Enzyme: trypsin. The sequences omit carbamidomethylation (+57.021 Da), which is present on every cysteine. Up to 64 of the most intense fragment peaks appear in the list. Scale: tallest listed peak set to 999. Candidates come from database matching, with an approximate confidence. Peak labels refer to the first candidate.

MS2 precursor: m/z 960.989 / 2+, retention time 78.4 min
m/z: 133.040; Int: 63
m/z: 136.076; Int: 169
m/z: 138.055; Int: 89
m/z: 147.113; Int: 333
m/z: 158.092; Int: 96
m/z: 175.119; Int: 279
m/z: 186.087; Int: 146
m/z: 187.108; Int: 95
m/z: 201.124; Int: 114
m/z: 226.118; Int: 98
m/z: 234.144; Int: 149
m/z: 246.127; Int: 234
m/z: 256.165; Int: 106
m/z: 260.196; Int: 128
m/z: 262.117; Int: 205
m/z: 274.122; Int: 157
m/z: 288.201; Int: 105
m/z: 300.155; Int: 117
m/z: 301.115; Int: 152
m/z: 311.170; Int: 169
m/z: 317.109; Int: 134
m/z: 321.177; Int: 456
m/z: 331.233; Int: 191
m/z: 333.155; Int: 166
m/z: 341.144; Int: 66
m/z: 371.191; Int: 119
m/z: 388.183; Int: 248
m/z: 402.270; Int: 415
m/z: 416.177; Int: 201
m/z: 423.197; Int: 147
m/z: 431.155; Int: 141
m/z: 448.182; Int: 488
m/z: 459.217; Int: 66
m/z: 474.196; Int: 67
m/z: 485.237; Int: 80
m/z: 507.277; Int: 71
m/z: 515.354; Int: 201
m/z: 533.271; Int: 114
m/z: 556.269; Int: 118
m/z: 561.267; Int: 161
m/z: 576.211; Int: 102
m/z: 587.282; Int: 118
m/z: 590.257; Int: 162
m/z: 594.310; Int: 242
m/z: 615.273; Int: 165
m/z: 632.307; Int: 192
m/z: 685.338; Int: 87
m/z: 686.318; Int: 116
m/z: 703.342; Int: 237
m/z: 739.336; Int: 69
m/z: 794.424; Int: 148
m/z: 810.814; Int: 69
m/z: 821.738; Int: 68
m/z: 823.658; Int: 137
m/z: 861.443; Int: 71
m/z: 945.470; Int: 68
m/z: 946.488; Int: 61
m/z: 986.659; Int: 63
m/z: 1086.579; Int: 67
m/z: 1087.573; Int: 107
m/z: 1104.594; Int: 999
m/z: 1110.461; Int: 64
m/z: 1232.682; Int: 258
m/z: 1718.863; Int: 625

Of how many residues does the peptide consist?
Length: 19 residues.

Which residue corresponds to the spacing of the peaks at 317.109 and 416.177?
The two peaks differ by 99.068; this matches valine (V), residue mass 99.068.

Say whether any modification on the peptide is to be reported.
Yes, this peptide has deamidation on N3.

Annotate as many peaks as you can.
147.113 [y1+ +K], 234.144 [y2+ +S], 321.177 [y3+ +S], 507.277 [y5+ +SV], 594.310 [y6+ +S], 794.424 [y8+ +SL], 1104.594 [y11+ +PNV], 1232.682 [y12+ +K], 317.109 [b4+], 416.177 [b5+ +V], 576.211 [b6+ +C], 1086.579 [y11-H2O+], 388.183 [a5+], 311.170 [int(PNV)]

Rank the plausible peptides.
GSN[+0.9840]GVCIKPNVSLSSVSSK
Match confidence: high
Alternative assignments: none close

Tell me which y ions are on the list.
y1, y2, y3, y5, y6, y8, y11 and y12.

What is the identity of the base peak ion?
m/z 1104.594 is identified as y11+, representing the last 11 residues (PNVSLSSVSSK), charge 1+.

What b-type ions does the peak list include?
b4, b5 and b6.

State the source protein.
Family C56 non-peptidase homologue (C56 family) (G4VDR4), residues 45 to 63.